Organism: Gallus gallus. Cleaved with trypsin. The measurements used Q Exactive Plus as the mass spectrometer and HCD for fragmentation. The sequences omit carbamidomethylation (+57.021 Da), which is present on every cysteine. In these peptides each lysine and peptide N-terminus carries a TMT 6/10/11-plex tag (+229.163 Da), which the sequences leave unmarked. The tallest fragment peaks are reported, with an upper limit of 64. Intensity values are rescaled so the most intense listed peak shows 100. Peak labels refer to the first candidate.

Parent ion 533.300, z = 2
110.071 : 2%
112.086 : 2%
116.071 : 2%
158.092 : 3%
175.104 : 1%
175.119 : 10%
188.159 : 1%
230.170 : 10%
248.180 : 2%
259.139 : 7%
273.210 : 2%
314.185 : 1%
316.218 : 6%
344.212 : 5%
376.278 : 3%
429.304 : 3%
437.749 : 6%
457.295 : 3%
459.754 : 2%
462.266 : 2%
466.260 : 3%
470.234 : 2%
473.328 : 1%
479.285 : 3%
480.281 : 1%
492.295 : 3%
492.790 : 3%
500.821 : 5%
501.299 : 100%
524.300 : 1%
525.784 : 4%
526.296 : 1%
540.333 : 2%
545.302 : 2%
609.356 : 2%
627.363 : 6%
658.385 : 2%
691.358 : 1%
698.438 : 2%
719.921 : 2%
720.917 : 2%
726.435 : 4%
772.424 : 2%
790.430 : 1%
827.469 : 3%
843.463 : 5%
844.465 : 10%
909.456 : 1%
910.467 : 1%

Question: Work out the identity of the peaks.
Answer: 175.119 (y1); 462.266 (y4); 344.212 (b1); 457.295 (b2); 691.358 (b4); 790.430 (b5); 158.092 (y1-NH3); 259.139 (y2-NH3); 545.302 (y5-CH4SO); 658.385 (y6-CH4SO); 540.333 (b3-CH4SO); 627.363 (b4-CH4SO); 726.435 (b5-CH4SO); 772.424 (b5-H2O); 316.218 (a1); 429.304 (a2); 501.299 (precursor-CH4SO^2); 112.086 (immonium R-NH3); 230.170 (intact tag)

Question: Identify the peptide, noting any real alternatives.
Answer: NLM[Oxidation]SVTR - high, 99%

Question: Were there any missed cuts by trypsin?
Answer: It has none.

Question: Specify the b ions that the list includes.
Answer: b1, b2, b4 and b5.

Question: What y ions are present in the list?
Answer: y1 and y4.

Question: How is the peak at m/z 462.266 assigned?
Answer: The peak at m/z 462.266 belongs to y4, i.e. the last 4 residues (SVTR), charge 1+.